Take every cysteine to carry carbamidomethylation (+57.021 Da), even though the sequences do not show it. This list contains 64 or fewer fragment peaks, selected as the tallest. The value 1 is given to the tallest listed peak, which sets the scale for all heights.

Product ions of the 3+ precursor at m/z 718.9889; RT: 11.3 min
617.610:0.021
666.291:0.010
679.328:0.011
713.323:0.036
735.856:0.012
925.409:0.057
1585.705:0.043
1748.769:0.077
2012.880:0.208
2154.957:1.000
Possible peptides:
* AAYTYDDAHHRQTGEYTR - 0.90
Modified residues: none; Elemental formula: C92H131N29O32; Calculated mass: 2153.9515 Da; Mass error: -3.1 ppm; Explained intensity: 94%; Cleavages seen: 4 of 17; Residues the ladder does not order: D6-R18
Assigned peaks:
617.610:0.021 ?
666.291:0.010 ?
679.328:0.011 ?
713.323:0.036 ?
735.856:0.012 ?
925.409:0.057 y15++
1585.705:0.043 y13
1748.769:0.077 y14
2012.880:0.208 y16
2154.957:1.000 parent

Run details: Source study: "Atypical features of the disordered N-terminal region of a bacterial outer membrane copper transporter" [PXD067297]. The sample was taken from Caulobacter vibrioides NA1000. Experimental condition: strain: NA1000; medium: PYE. The peptides result from digestion with trypsin. The measurements were made on timsTOF Pro.